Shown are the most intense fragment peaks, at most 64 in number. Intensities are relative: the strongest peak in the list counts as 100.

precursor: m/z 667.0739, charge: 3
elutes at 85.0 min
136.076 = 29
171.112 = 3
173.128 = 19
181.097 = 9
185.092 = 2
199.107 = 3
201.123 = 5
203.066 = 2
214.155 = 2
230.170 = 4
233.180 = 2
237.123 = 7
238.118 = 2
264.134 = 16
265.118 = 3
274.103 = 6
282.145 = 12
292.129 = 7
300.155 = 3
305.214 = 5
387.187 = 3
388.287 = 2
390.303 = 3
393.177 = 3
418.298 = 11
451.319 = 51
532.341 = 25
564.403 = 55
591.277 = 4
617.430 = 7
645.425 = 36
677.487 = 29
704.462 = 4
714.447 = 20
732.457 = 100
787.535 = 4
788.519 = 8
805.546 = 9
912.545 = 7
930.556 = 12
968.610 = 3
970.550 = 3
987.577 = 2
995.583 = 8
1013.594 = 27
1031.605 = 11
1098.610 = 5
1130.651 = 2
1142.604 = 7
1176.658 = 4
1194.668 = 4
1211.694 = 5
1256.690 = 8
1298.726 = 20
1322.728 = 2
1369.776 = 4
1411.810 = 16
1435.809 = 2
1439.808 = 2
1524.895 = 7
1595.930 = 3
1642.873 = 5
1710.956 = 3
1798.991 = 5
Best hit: (tmtpro)-INISPTTYQLLK(tmtpro) (confidence 0.99)
Chemical formula: C80[13C]14H157N17[15N]4O25 | Calculated mass: 1998.2011 Da | Precursor error: -0.6 ppm | Explained intensity: 82% | Cleavages seen: 10 of 11 | Protein: Guanylate cyclase soluble subunit alpha-2 (Gucy1a2, Q9WVI4) | Protein's organism: Rattus norvegicus | Measured neutral mass: 1998.200 Da
Ion assignments: 136.076 = Imm-Y; 171.112 = int PT-CO; 173.128 = int IS-CO; 181.097 = int PT-H2O; 185.092 = int SP; 199.107 = int PT; 201.123 = int IS; 237.123 = int TY-CO; 264.134 = int YQ-CO; 265.118 = int TY; 282.145 = int PTT-H2O; 292.129 = int YQ; 300.155 = int PTT; 305.214 = intact tag; 387.187 = int SPTT; 390.303 = a_1; 393.177 = int TYQ; 418.298 = b_1; 451.319 = y_1; 532.341 = b_2; 564.403 = y_2; 591.277 = int PTTYQ; 617.430 = a_3; 645.425 = b_3; 677.487 = y_3; 704.462 = a_4; 714.447 = b_4-H2O; 732.457 = b_4; 787.535 = y_4-H2O; 788.519 = y_4-NH3; 805.546 = y_4; 912.545 = b_6-H2O; 930.556 = b_6; 968.610 = y_5; 1013.594 = b_7-H2O; 1031.605 = b_7; 1176.658 = b_8-H2O; 1194.668 = b_8; 1322.728 = b_9; 1435.809 = b_10

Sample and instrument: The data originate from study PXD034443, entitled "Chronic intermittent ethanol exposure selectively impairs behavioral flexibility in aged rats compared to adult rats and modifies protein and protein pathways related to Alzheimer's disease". The sample was taken from Rattus norvegicus. The sample: material: hippocampus; time: young adult (8 weeks old at start); tmt mix: ethanol gavage and water gavage rats; fraction: 19. Proteolytic enzyme: trypsin. Analysis was carried out on Q Exactive HF.